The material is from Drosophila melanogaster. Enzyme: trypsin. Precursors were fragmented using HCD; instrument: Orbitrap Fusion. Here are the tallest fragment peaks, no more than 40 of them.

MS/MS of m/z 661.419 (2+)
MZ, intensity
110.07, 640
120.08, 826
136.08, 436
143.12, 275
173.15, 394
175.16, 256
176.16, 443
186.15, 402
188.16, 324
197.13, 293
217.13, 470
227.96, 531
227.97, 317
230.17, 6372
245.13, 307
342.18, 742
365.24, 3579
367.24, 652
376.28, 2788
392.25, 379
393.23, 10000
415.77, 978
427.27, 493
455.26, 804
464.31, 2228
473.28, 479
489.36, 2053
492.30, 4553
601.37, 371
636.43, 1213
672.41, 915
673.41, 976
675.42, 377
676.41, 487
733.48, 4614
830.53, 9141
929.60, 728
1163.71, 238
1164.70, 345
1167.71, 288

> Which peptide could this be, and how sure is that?
(tmt)-YVPPFLK(tmt)
How sure: 0.99

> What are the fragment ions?
y1 376.28, y2 489.36, y3 636.43, y4 733.48, y4++ 367.24, y5 830.53, y5++ 415.77, y6 929.60, b1 393.23, b2 492.30, a1 365.24, a2 464.31, internal VP 197.13, internal PF-CO 217.13, internal PF 245.13, internal PPF 342.18, internal PPFL 455.26, immonium F 120.08, immonium Y 136.08, cleaved tag 230.17